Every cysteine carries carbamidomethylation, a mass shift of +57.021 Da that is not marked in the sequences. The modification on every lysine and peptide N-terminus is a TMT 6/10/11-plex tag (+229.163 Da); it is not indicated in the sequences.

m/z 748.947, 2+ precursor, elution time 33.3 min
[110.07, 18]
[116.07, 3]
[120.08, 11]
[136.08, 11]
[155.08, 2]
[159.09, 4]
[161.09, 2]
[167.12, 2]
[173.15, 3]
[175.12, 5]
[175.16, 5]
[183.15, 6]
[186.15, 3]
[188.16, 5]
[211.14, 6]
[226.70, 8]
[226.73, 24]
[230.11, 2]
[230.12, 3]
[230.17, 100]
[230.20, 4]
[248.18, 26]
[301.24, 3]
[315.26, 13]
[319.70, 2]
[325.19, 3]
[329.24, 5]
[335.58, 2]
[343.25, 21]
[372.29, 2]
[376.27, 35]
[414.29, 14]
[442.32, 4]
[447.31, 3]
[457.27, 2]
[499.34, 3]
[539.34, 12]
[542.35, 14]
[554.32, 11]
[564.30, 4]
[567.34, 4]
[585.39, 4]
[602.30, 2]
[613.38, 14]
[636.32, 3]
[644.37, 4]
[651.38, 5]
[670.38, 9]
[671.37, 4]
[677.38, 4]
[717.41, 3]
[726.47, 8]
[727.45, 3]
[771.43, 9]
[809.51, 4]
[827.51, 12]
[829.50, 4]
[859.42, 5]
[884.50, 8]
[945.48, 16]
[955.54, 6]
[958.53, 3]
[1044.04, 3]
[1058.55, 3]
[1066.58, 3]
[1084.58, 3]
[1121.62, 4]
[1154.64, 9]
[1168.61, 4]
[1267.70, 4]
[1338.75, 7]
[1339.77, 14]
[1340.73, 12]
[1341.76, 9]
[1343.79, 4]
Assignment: IAQALTMYK
Est. probability: 99%
Theoretical neutral mass: 1495.8838 Da | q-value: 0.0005
Matched peaks: tag ion = 230.17, y1 = 376.27, b1 = 343.25, b4 = 613.38, b2 = 414.29, b3 = 542.35, a1 = 315.26, b6 = 827.51, y2 = 539.34, imm. Y = 136.08, y4 = 771.43, y3 = 670.38, y8 = 1154.64, b5 = 726.47, y5 = 884.50, y6 = 955.54, b8 = 1121.62, b6-H2O = 809.51, a4 = 585.39, y3+i = 671.37, y7-NH3 = 1066.58

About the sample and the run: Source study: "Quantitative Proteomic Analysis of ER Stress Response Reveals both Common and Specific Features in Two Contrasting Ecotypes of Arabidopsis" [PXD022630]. Sample organism: Arabidopsis thaliana. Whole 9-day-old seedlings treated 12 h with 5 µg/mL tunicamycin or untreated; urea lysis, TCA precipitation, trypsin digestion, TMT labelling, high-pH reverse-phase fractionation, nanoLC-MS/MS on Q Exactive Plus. Conditions of this sample: material: whole seedlings. The proteins were cleaved with trypsin. The method of fragmentation was HCD.